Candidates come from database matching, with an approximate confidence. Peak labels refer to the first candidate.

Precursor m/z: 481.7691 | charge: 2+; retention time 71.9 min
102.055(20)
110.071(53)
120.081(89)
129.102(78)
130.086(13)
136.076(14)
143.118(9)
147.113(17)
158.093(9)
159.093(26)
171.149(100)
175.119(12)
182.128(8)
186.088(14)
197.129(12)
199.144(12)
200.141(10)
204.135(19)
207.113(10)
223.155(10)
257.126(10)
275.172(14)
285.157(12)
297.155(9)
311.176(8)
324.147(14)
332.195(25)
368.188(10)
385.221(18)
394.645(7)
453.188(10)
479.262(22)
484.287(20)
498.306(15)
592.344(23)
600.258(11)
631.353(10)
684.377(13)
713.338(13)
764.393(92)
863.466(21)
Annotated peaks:
147.113: y(1)
204.135: y(2)
275.172: y(3)
332.195: y(4)
479.262: y(5)
592.344: y(6)
764.393: y(8)
863.466: y(9)
199.144: b(2)
631.353: b(6)
129.102: y(1)-H2O
130.086: y(1)-NH3
171.149: a(2)
186.088: internal GAG
120.081: imm. F
Shortlist: {"VVGDLFGAGK": 0.99}
Elemental formula: C44H71N11O13
Calculated monoisotopic mass: 961.5233 Da
From protein: Methionine synthase (Mtr, A6H5Y3)
Residues: 706-715
Species: Mus musculus
Order taken from the database: G3-D4

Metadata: The sample comes from Mus musculus. Enzymatic digestion was performed using trypsin. MS2 spectra: HCD, acquired on Orbitrap Exploris 480.